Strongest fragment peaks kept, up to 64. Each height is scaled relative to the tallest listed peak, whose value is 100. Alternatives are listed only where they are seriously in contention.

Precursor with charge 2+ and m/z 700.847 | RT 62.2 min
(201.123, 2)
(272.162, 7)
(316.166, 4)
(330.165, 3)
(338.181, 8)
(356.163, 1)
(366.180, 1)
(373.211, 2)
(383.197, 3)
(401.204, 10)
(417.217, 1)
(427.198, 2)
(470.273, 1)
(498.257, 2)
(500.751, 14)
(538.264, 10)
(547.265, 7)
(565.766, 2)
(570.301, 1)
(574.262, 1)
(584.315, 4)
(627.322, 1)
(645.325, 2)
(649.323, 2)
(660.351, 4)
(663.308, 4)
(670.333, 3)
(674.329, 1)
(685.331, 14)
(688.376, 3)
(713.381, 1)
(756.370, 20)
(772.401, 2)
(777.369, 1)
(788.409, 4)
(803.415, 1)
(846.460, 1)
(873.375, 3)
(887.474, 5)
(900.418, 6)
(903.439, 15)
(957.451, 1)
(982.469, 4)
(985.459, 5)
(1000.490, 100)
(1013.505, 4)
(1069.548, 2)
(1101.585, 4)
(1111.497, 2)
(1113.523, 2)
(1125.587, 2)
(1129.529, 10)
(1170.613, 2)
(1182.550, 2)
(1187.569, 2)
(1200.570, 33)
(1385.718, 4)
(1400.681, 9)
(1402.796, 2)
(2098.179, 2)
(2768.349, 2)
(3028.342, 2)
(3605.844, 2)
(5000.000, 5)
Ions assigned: 201.123 = b2+; 272.162 = b3+; 316.166 = int. PFA; 338.181 = y2+; 366.180 = int. FAF; 373.211 = a4+; 383.197 = b4-H2O+; 401.204 = b4+; 498.257 = b5+; 500.751 = y8++; 538.264 = y4+; 627.322 = b6-H2O+; 645.325 = b6+; 685.331 = y5+; 756.370 = y6+; 903.439 = y7+; 982.469 = y8-H2O+; 1000.490 = y8+; 1129.529 = y9+; 1182.550 = y10-H2O+; 1200.570 = y10+; 1400.681 = p+
First choice: TVAEPFAFAEYR - 99%
Mods: none; Calculated monoisotopic mass: 1399.6772 Da; Intensity explained: 72%; Bond coverage: 8 of 11; Measured neutral mass: 1399.679 Da

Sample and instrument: The biological source of the sample is Adineta vaga. Experimental condition: material: whole animal soluble protein extract. Digestion protease: trypsin. Data acquired on timsTOF Pro.